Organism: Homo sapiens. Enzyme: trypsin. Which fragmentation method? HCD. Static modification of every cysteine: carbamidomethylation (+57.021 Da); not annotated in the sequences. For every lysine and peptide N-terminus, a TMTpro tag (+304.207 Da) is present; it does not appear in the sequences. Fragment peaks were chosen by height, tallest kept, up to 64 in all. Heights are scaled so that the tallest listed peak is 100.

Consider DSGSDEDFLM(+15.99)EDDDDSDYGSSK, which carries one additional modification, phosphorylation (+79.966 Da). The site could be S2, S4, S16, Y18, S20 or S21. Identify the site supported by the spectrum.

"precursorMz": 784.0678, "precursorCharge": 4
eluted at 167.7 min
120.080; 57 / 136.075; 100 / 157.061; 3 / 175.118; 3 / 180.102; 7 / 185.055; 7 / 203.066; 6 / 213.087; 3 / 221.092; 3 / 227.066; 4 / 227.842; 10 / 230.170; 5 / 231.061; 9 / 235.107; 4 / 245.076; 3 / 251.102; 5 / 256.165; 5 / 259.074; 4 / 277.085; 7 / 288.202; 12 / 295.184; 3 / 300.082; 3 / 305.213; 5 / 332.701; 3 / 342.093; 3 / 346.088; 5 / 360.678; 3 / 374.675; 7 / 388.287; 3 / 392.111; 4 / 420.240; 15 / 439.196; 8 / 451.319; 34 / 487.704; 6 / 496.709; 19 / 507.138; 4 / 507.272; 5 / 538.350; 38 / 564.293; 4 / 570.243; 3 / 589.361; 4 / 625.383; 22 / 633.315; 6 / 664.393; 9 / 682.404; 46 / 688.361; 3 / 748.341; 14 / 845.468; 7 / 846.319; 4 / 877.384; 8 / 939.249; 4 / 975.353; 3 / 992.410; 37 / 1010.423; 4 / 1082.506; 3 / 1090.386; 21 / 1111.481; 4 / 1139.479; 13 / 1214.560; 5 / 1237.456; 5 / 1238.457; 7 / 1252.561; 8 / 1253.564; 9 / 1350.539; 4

DSGS(+79.97)DEDFLM(+15.99)EDDDDSDYGSSK, modified at S4. The site that agrees with b2 at 507.272 and b3 at 564.293 is S4 and not S2. ion(s): b5 at 846.319, b7 at 1090.386 and b8 at 1237.456 | fits: S4 | does not fit: S16. With the modification on S4 there is a fit to y5 at 845.468, b7 at 1090.386 and b8 at 1237.456; with it on Y18 there is not.

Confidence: high, 99%
What each peak is: [(451.32, "y1"), (538.35, "y2"), (625.38, "y3"), (682.40, "y4"), (845.47, "y5"), (420.24, "b1"), (507.27, "b2"), (564.29, "b3"), (846.32, "b5"), (975.35, "b6"), (1090.39, "b7"), (1237.46, "b8"), (1350.54, "b9"), (664.39, "y4-H2O"), (332.70, "y4-H2O^2"), (633.32, "b4-H3PO4"), (748.34, "b5-H3PO4"), (877.38, "b6-H3PO4"), (992.41, "b7-H3PO4"), (1139.48, "b8-H3PO4"), (1252.56, "b9-H3PO4"), (185.06, "internal-DS-H2O"), (203.07, "internal-DS"), (221.09, "internal-YG"), (227.07, "internal-DE-H2O"), (231.06, "internal-DD"), (245.08, "internal-DE"), (259.07, "internal-M(+15.99)E-H2O"), (277.09, "internal-M(+15.99)E"), (346.09, "internal-DDD"), (392.11, "internal-M(+15.99)ED"), (507.14, "internal-M(+15.99)EDD"), (120.08, "imm F"), (136.08, "imm Y"), (305.21, "intact tag"), (1238.46, "b8 iso1"), (1253.56, "b9-H3PO4 iso1")]